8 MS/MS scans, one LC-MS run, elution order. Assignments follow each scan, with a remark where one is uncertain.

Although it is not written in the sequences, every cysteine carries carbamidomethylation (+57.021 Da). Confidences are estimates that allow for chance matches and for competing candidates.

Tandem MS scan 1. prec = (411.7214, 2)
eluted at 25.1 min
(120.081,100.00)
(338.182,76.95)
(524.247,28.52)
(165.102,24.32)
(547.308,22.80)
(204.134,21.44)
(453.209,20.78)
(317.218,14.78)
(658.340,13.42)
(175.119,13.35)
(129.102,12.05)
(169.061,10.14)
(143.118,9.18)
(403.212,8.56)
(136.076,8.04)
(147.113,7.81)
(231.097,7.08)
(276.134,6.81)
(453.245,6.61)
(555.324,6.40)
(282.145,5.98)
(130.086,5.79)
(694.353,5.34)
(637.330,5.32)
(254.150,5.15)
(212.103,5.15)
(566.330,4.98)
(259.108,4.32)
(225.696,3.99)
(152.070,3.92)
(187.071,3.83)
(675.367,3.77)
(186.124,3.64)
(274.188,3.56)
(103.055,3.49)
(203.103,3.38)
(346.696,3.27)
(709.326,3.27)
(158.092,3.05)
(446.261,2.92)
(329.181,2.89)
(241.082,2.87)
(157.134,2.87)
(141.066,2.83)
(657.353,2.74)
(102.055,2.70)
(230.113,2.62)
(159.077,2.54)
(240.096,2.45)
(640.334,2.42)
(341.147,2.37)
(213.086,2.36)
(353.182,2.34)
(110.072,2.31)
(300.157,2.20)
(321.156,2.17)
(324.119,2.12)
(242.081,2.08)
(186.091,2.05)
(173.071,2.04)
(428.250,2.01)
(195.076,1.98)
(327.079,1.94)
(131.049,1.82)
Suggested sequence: no reliable match

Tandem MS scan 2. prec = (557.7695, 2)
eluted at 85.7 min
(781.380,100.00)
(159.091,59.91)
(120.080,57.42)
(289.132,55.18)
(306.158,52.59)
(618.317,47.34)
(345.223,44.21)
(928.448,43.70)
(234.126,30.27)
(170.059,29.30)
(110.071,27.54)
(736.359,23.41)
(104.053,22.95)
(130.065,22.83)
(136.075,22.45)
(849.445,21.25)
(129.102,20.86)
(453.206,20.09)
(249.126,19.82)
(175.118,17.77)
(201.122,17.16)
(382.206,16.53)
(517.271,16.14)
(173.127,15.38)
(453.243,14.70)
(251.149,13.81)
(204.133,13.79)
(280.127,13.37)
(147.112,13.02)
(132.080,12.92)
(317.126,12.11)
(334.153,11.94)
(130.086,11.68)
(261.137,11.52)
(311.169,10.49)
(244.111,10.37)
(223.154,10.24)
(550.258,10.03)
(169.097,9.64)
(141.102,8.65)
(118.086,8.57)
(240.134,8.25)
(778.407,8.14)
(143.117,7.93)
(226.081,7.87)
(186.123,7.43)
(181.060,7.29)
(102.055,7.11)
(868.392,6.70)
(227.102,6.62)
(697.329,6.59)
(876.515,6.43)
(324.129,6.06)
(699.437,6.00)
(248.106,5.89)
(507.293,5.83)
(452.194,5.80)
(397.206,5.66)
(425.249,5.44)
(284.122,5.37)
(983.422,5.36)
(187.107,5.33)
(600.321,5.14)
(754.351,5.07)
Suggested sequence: WFYTGDIGR (confidence 0.99)
Peak assignments: 175.12: y1 +R, 345.22: y3 +IG, 517.27: y5 +GD, 618.32: y6 +T, 781.38: y7 +Y, 928.45: y8 +F, 334.15: b2 +WF, 306.16: a2, 120.08: imm F, 136.08: imm Y, 159.09: imm W

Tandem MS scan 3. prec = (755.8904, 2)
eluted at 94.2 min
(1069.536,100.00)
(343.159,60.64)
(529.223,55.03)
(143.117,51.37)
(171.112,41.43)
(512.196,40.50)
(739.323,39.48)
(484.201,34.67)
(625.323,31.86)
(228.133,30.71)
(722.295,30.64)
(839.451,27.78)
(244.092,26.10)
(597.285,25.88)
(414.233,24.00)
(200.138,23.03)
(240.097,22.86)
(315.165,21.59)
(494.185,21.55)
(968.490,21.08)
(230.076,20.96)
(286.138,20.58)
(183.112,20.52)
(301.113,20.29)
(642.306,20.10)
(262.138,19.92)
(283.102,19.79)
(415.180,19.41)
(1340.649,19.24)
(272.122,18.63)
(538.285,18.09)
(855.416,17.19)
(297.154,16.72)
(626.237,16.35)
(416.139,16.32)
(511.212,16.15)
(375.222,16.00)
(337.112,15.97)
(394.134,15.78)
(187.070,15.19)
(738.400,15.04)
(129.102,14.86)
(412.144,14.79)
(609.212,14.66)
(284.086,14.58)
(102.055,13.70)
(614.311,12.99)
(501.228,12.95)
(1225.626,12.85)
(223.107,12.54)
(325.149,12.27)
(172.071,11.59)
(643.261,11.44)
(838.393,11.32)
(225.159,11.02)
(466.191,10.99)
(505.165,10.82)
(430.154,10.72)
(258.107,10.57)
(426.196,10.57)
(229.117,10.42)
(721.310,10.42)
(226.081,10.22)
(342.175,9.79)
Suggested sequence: VADGVTETISYLDK (confidence 0.90)
Peak assignments: 262.14: y2 +DK, 375.22: y3 +L, 538.29: y4 +Y, 738.40: y6 +IS, 839.45: y7 +T, 968.49: y8 +E, 1069.54: y9 +T, 1225.63: y11 +GV, 1340.65: y12 +D, 171.11: b2 +VA, 286.14: b3 +D, 343.16: b4 +G, 129.10: y1-H2O, 325.15: b4-H2O, 143.12: a2, 315.17: a4, 244.09: int. ADG, 272.12: int. DGV, 102.06: imm E

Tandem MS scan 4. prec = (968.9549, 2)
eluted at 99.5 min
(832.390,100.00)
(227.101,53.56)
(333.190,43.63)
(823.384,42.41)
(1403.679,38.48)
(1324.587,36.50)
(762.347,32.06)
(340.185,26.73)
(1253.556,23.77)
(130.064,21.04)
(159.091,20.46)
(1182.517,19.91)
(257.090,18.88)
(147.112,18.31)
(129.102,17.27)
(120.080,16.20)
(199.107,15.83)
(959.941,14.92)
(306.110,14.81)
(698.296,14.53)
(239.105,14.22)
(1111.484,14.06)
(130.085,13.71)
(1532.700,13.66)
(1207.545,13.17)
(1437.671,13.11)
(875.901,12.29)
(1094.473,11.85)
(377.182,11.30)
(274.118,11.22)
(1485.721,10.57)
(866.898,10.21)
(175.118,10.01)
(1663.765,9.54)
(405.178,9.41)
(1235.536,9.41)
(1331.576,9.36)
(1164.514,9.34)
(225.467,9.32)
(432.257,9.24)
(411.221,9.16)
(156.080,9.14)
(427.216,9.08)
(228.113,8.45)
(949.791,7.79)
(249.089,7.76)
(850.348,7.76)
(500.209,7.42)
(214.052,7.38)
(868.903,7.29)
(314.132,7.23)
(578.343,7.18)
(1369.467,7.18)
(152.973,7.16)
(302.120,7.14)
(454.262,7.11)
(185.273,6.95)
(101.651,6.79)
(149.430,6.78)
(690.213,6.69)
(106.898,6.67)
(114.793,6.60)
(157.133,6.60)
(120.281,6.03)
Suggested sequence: TM(+15.99)GVEPVIMSAGELESDR (confidence 0.90)
Peak assignments: 175.12: y1 +R, 1094.47: y10, 1207.55: y11 +I, 1403.68: y13 +PV, 249.09: b2 +TM(+15.99), 306.11: b3 +G, 405.18: b4 +V, 377.18: a4, 959.94: precursor-H2O^2

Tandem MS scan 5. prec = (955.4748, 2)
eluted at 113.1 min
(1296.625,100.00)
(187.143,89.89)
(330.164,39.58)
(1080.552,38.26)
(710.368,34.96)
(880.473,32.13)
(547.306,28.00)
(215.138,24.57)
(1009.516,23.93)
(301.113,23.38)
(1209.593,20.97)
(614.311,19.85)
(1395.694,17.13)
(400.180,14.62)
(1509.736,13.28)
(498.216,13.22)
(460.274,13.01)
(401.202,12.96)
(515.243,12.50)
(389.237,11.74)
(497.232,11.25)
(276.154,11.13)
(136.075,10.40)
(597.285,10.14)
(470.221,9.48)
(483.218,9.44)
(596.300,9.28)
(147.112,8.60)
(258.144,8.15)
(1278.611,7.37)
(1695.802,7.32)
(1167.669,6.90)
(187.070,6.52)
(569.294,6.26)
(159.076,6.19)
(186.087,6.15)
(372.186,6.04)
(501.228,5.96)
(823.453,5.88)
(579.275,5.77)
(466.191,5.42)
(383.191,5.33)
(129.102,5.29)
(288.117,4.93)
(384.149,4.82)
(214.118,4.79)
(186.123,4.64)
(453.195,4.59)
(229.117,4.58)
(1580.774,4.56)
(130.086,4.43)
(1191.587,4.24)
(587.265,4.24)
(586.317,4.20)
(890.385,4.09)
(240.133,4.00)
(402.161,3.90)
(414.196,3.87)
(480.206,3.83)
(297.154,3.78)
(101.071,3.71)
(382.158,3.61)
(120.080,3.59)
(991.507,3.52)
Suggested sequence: TIDANVSEAEGIYSALEK (confidence 0.99)
Peak assignments: 147.11: y1 +K, 276.15: y2 +E, 389.24: y3 +L, 460.27: y4 +A, 547.31: y5 +S, 710.37: y6 +Y, 823.45: y7 +I, 880.47: y8 +G, 1009.52: y9 +E, 1080.55: y10 +A, 1209.59: y11 +E, 1296.63: y12 +S, 1395.69: y13 +V, 1509.74: y14 +N, 1580.77: y15 +A, 1695.80: y16 +D, 215.14: b2 +TI, 330.16: b3 +D, 401.20: b4 +A, 515.24: b5 +N, 614.31: b6 +V, 129.10: y1-H2O, 130.09: y1-NH3, 258.14: y2-H2O, 991.51: y9-H2O, 1191.59: y11-H2O, 1278.61: y12-H2O, 383.19: b4-H2O, 497.23: b5-H2O, 498.22: b5-NH3, 596.30: b6-H2O, 597.29: b6-NH3, 187.14: a2, 586.32: a6, 159.08: int. SA, 186.09: int. AN, 186.12: int. NV-CO, 187.07: int. DA, 214.12: int. NV, 229.12: int. ID, 288.12: int. SEA, 301.11: int. DAN, 372.19: int. ANVS, 400.18: int. DANV, 414.20: int. IDAN, 136.08: imm Y

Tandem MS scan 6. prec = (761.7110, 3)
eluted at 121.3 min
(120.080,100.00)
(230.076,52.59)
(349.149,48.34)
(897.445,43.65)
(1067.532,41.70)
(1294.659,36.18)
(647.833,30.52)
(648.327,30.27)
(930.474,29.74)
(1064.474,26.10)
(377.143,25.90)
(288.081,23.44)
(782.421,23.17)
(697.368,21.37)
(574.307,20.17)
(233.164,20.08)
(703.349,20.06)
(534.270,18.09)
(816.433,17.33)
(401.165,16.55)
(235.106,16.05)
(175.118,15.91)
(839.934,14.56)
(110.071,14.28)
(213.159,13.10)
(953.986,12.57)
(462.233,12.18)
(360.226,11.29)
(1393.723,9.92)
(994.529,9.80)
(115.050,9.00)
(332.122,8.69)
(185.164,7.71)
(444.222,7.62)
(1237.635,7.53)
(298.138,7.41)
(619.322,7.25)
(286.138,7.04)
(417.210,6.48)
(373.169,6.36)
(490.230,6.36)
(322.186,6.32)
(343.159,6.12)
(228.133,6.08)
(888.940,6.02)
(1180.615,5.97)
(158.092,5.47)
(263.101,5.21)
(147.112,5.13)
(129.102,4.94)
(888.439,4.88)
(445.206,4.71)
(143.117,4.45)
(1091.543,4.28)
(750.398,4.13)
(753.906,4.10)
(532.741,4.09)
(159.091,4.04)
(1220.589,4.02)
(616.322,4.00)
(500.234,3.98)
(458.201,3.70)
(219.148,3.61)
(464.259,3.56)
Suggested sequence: GGDFIDDGLVGGIHNIEGGWVR (confidence 0.99)
Peak assignments: 175.12: y1 +R, 574.31: y5, 703.35: y6 +E, 816.43: y7 +I, 930.47: y8 +N, 1067.53: y9 +H, 534.27: y9^2, 1180.62: y10 +I, 1237.64: y11 +G, 619.32: y11^2, 1294.66: y12 +G, 647.83: y12^2, 1393.72: y13 +V, 697.37: y13^2, 753.91: y14^2 +L, 782.42: y15^2 +G, 839.93: y16^2 +D, 897.45: y17^2 +D, 953.99: y18^2 +I, 115.05: b2 +GG, 230.08: b3 +D, 377.14: b4 +F, 490.23: b5 +I, 158.09: y1-NH3, 888.44: y17-H2O^2, 888.94: y17-NH3^2, 349.15: a4, 462.23: a5, 185.16: int. LV-CO, 213.16: int. LV, 228.13: int. NI, 235.11: int. DF-CO, 263.10: int. DF, 286.14: int. DGL, 288.08: int. DDG, 401.17: int. IDDG, 110.07: imm H, 120.08: imm F, 159.09: imm W

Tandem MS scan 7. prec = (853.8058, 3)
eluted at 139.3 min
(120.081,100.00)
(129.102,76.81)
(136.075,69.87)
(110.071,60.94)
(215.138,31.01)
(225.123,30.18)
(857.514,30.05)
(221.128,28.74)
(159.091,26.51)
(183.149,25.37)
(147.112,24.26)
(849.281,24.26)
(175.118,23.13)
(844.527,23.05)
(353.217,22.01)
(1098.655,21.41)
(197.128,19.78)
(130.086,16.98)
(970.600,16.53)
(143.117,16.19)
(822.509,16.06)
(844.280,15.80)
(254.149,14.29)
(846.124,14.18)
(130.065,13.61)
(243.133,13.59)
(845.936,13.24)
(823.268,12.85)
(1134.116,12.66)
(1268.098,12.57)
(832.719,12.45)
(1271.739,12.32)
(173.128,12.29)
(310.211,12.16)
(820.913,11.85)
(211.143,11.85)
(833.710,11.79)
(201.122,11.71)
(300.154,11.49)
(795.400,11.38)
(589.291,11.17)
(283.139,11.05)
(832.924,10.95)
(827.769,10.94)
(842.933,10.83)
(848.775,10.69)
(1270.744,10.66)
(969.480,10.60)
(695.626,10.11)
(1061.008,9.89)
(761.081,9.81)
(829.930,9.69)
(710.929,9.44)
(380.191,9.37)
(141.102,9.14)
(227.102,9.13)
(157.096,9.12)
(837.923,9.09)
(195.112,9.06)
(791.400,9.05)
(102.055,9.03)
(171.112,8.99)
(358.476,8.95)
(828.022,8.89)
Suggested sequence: TFPDHLSAVAHLTAGAIGGLAASLIR (confidence 0.60); else none of these (confidence 0.40)
Peak assignments: 175.12: y1 +R, 857.51: y9, 970.60: y10 +I, 1098.66: y12 +GA, 1270.74: y14 +TA, 795.40: b16^2, 842.93: b17-H2O^2, 221.13: a2, 110.07: imm H, 120.08: imm F, 1271.74: y14+i

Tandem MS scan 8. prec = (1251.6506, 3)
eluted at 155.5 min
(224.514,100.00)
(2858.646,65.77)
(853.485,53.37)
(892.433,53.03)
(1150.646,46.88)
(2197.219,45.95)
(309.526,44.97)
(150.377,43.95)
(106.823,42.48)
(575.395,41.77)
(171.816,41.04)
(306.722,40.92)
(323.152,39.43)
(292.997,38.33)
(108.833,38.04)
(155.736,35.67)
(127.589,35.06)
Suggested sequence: TAPLGAISAAPWGSALILPISYTYIAMMGSGGLTDASK (confidence 0.60); else none of these (confidence 0.40)
Peak assignments: 892.43: y10, 853.49: b10

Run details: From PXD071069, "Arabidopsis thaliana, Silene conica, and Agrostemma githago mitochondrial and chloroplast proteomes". The sample: organism: Arabidopsis thaliana; strain: Col-0; material: purified chloroplasts from rosette leaves; time: about 9 weeks after sowing; medium: potting mix, short day (10 h light); extract: PreOmics iST lysis, S-trap tryptic digest. Digestion enzyme: trypsin. Measured on Q Exactive HF (HCD).